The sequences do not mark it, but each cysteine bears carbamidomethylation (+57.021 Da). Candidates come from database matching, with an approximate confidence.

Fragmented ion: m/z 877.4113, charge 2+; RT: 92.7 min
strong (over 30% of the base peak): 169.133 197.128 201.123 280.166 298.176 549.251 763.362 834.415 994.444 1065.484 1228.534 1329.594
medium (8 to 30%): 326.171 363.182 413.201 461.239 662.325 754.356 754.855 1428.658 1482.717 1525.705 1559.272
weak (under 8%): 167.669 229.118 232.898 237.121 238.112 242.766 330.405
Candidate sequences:
  DIPVTYACATLGEMGR - 0.90
Modified residues: only the fixed ones
Elemental formula: C74H120N20O25S2
Monoisotopic mass: 1752.8175 Da
Precursor mass error: -5.4 ppm
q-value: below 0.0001
Protein: Probable N-acetyl-alpha-D-glucosaminyl L-malate deacetylase 2 (bshB2, O31857)
Protein positions: 30-45
Observed mass: 1752.808 Da
Residues whose order the peaks leave open: D1-I2, A9-T10, G12-E13, M14-R16
Assigned peaks: 363.182 is y3 +MGR, 549.251 is y5 +GE, 662.325 is y6 +L, 834.415 is y8 +AT, 994.444 is y9 +C, 1065.484 is y10 +A, 1228.534 is y11 +Y, 1329.594 is y12 +T, 1428.658 is y13 +V, 1525.705 is y14 +P, 229.118 is b2 +DI, 326.171 is b3 +P, 754.356 is y14-H2O++, 754.855 is y14-NH3++, 201.123 is a2, 298.176 is a3, 169.133 is PV-CO internal, 197.128 is PV internal, 461.239 is PVTY internal

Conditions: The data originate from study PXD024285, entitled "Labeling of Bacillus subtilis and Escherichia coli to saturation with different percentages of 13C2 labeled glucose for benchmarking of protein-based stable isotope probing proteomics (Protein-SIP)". The study's record names Escherichia coli and Bacillus subtilis subsp. subtilis 6051-HGW. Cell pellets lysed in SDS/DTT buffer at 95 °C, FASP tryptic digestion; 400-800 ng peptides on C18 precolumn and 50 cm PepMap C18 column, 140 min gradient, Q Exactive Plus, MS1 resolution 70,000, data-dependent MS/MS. Sample details: strain: ATCC 6051; material: cells; medium: Bacillus minimal medium with glucose; treatment: glucose-2-13C labeling; dose: 0% 13C2 glucose (natural abundance). The digesting enzyme was trypsin. Acquired on Q Exactive Plus with HCD.